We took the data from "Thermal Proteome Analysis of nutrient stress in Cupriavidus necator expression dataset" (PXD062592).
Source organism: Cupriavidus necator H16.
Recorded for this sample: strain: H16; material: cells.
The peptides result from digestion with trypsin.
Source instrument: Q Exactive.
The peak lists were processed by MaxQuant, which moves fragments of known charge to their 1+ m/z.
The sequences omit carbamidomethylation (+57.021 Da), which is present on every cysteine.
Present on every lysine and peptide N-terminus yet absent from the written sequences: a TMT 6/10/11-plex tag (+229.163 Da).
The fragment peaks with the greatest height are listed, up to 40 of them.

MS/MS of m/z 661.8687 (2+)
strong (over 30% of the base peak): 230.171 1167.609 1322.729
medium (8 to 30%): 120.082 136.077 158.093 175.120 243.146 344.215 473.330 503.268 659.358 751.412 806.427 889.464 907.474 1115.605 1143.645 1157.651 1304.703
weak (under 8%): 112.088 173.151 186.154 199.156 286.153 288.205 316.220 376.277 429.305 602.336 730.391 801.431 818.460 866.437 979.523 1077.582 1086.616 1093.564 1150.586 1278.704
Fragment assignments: 175.12 -> y1 +R | 751.41 -> y7 | 866.44 -> y8 +D | 979.52 -> y9 +I | 344.22 -> b1 +N | 659.36 -> b4 +IDS | 806.43 -> b5 +F | 907.47 -> b6 +T | 1077.58 -> b8 +LG | 158.09 -> y1-NH3 | 286.15 -> y3-NH3 | 889.46 -> b6-H2O | 316.22 -> a1 | 429.31 -> a2 | 1322.73 -> precursor | 112.09 -> imm R-NH3 | 120.08 -> imm F | 230.17 -> tag ion
Top hit: NIDSFTLGAR (confidence 99%)
Modifications: only the fixed ones
Formula: C55[13C]4H96N15[15N]O18
Calculated mass: 1321.7193 Da
Precursor mass error: +2.7 ppm
Share of listed intensity explained: 58%
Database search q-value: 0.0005
Precursor neutral mass: 1321.723 Da